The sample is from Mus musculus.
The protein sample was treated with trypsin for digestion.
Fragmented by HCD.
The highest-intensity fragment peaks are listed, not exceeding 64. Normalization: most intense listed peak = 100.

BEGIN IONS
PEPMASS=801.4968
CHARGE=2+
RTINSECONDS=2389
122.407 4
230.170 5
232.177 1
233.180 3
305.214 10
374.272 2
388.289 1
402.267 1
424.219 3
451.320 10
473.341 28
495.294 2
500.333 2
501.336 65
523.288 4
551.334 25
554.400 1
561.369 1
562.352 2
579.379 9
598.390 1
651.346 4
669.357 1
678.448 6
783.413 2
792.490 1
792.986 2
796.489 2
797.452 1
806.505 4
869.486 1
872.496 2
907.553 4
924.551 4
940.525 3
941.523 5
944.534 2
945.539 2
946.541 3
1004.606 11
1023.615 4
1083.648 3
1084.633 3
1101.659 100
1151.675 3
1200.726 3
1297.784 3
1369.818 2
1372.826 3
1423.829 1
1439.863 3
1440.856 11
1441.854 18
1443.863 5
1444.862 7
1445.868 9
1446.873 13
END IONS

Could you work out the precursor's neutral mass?
The expression (m/z − 1.00728) × 2 evaluates to 1600.979 Da.

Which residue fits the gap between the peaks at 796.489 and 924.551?
With a residue mass of 128.059, glutamine (Q) matches the gap of 128.062.

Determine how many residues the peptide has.
Residues: 9.

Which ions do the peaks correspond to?
- 1101.659: y7
- 501.336: b2
- 473.341: a2
- 551.334: y7++
- 1004.606: y6
- 451.320: y1
- 305.214: intact tag
- 579.379: y2
- 678.448: y3
- 651.346: internal PPTQVQ
- 1023.615: b7
- 907.553: y5
- 924.551: b6
- 523.288: internal PPTQV
- 806.505: y4
- 424.219: internal PPTQ
- 1151.675: b8
- 1084.633: y7-NH3
- 1083.648: y7-H2O
- 1200.726: y8
- 374.272: a1
- 792.986: p-NH3++
- 796.489: b5
- 562.352: y2-NH3
- 402.267: b1
- 792.490: p-H2O++
- 598.390: b3
- 561.369: y2-H2O

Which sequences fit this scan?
{"(tmtpro)-PVPPTQVQK(tmtpro)": "99%"}

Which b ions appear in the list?
b1, b2, b3, b5, b6, b7 and b8.

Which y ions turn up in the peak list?
y1, y2, y3, y4, y5, y6, y7 and y8.

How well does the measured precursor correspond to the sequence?
Against the calculated m/z of 801.4972, the error is -0.5 ppm.

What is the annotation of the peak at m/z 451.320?
The signal at m/z 451.320 corresponds to y1, namely the last residue (K), charge 1+.